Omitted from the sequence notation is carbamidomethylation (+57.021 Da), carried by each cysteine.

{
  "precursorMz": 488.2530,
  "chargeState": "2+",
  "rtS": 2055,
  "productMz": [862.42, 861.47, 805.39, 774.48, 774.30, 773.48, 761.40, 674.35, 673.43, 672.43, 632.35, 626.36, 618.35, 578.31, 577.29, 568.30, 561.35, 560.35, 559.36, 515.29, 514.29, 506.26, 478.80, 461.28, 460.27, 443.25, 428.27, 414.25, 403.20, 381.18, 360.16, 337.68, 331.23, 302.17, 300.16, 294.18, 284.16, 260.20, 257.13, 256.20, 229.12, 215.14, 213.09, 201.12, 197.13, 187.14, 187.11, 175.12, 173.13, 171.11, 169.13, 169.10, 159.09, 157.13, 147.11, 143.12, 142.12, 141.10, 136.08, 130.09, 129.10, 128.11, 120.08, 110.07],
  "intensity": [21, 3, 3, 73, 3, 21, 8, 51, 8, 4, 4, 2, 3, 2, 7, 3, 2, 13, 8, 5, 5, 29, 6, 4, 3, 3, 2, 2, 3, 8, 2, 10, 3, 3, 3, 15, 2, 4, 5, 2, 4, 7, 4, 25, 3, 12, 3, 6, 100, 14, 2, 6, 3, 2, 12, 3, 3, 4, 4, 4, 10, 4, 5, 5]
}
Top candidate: IGMPAPDFK
How sure: 99%
Other contenders: nothing close
Share of listed intensity explained: 32%; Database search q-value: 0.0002; Measured neutral mass: 974.491 Da; Residues whose order the peaks leave open: P6-D7
Peaks accounted for: y_1 +K (147.11), y_2 +F (294.18), y_4 +PD (506.26), y_5 +A (577.29), y_6 +P (674.35), y_6 2+ (337.68), y_7 +M (805.39), y_7 2+ (403.20), y_8 +G (862.42), b_2 +IG (171.11), y_1-H2O (129.10), y_1-NH3 (130.09), a_2 (143.12), internal PDF (360.16), internal PAPD (381.18), imm. F (120.08)
Another precursor seems to contribute: TVTLVEAIK, 2+, precursor 487.30. Ions: b_2 (201.12), y_2 (260.20), b_3 (302.17), y_3 (331.23), y_4 (460.27), y_6 (672.43), y_7 (773.48)

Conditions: Species sampled: Scophthalmus maximus. Turbot were injected intraperitoneally with PBS, live Edwardsiella piscicida EIB202, or inactivated EIB202 to test how immune stimulation changes the liver lipid droplet proteome. Liver lipid droplets were isolated 48 hours after injection and analysed by label-free quantitative proteomics. Conditions of this sample: material: liver lipid droplets; time: 48 hours post-injection; treatment: PBS injection (control). enzyme=trypsin. Acquisition: HCD on Q Exactive HF.